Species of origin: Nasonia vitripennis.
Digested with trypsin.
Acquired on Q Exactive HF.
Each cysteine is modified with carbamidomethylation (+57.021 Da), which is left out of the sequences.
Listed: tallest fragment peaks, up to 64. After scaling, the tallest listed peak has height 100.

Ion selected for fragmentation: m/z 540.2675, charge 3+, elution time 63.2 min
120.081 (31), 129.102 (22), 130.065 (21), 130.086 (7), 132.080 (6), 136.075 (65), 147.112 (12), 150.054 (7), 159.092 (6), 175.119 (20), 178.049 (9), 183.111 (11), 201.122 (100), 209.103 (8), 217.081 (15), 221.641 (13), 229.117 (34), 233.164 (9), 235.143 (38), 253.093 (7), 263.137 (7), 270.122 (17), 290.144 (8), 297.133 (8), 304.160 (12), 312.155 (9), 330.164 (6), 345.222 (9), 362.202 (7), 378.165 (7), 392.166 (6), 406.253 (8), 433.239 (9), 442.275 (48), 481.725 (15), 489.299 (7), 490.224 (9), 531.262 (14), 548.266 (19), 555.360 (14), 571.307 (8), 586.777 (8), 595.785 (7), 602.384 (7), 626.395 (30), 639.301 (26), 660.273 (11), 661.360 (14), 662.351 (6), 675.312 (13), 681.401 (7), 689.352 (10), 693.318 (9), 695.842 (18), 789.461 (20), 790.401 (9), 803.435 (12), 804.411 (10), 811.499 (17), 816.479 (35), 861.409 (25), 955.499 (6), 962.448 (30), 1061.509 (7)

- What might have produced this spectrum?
  DILSEVTGDAKAEDR 99%

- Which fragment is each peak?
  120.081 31 ?
129.102 22 ?
130.065 21 ?
130.086 7 ?
132.080 6 ?
136.075 65 ?
147.112 12 ?
150.054 7 ?
159.092 6 ?
175.119 20 y1+
178.049 9 ?
183.111 11 ?
201.122 100 a2+
209.103 8 ?
217.081 15 ?
221.641 13 ?
229.117 34 b2+
233.164 9 ?
235.143 38 ?
253.093 7 ?
263.137 7 ?
270.122 17 ?
290.144 8 y2+
297.133 8 ?
304.160 12 ?
312.155 9 internal LSE-H2O
330.164 6 internal LSE
345.222 9 ?
362.202 7 ?
378.165 7 ?
392.166 6 ?
406.253 8 ?
433.239 9 ?
442.275 48 ?
481.725 15 y9++
489.299 7 ?
490.224 9 y4+
531.262 14 y10++
548.266 19 ?
555.360 14 ?
571.307 8 ?
586.777 8 y11-H2O++
595.785 7 y11++
602.384 7 ?
626.395 30 ?
639.301 26 y12++
660.273 11 ?
661.360 14 ?
662.351 6 ?
675.312 13 ?
681.401 7 ?
689.352 10 y6+
693.318 9 ?
695.842 18 y13++
789.461 20 ?
790.401 9 ?
803.435 12 ?
804.411 10 ?
811.499 17 ?
816.479 35 ?
861.409 25 y8+
955.499 6 ?
962.448 30 y9+
1061.509 7 y10+

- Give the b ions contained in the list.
  b2.

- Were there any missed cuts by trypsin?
  1, on the C-terminal side of K11.